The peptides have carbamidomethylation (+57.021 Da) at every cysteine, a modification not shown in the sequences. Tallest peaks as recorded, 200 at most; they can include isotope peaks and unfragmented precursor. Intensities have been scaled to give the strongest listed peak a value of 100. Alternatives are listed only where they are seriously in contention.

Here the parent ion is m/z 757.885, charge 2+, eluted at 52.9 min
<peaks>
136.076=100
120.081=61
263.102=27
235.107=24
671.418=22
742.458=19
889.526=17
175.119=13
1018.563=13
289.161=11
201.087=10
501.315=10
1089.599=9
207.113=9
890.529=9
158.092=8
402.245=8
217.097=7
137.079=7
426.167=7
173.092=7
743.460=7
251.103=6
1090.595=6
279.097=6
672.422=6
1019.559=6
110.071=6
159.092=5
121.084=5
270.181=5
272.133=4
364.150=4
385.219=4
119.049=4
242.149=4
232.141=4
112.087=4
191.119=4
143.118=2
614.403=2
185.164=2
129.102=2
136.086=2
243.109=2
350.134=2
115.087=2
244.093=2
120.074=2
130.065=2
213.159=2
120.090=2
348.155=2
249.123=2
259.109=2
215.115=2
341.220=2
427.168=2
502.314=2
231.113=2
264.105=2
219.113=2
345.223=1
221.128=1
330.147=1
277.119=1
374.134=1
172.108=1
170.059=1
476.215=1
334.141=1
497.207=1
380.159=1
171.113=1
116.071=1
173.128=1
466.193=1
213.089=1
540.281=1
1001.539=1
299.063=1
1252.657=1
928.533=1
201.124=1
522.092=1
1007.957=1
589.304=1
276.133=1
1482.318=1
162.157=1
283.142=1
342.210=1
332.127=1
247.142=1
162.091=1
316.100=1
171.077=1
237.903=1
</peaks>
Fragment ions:
- 175.119: y1 +R
- 232.141: y2 +G
- 289.161: y3 +G
- 402.245: y4 +I
- 501.315: y5 +V
- 614.403: y6 +I
- 671.418: y7 +G
- 742.458: y8 +A
- 889.526: y9 +F
- 1018.563: y10 +E
- 1089.599: y11 +A
- 1252.657: y12 +Y
- 263.102: b2 +FD
- 426.167: b3 +Y
- 497.207: b4 +A
- 158.092: y1-17
- 215.115: y2-17
- 272.133: y3-17
- 385.219: y4-17
- 1001.539: y10-17
- 235.107: a2
- 143.118: internal GI-28
- 171.113: internal GI
- 173.092: internal AE-28
- 185.164: internal IV-28
- 191.119: internal FA-28
- 201.087: internal AE
- 213.159: internal IV
- 219.113: internal FA
- 242.149: internal AGI
- 249.123: internal EF-28
- 251.103: internal DY-28
- 259.109: internal EF-18
- 270.181: internal GIV
- 276.133: internal FAG
- 277.119: internal EF
- 279.097: internal DY
- 330.147: internal AEF-18
- 341.220: internal AGIV
- 348.155: internal AEF
- 350.134: internal DYA
- 364.150: internal YAE
- 112.087: Imm-R-17
- 120.081: Imm-F
- 136.076: Imm-Y
- 121.084: Imm-F 13C
- 137.079: Imm-Y 13C
- 264.105: b2 13C
- 427.168: b3 13C
- 502.314: y5 13C
- 672.422: y7 13C
- 743.460: y8 13C
- 890.529: y9 13C
- 1019.559: y10 13C
- 1090.595: y11 13C
Matches:
1) FDYAEFAGIVIGGR (prob. 99%)
Elemental formula: C71H103N17O20
Calculated mass: 1513.7565 Da
Explained intensity: 85%
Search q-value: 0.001
Observed mass: 1513.755 Da

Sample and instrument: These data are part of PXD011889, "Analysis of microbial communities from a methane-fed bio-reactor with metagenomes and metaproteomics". Conditions of this sample: organism: bioreactor microbial community (Methylocystis, Pseudoxanthomonas, Meiothermus); treatment: methane with selenate as electron acceptor. Proteins were digested with trypsin. Instrument and fragmentation method: Q Exactive Plus, HCD.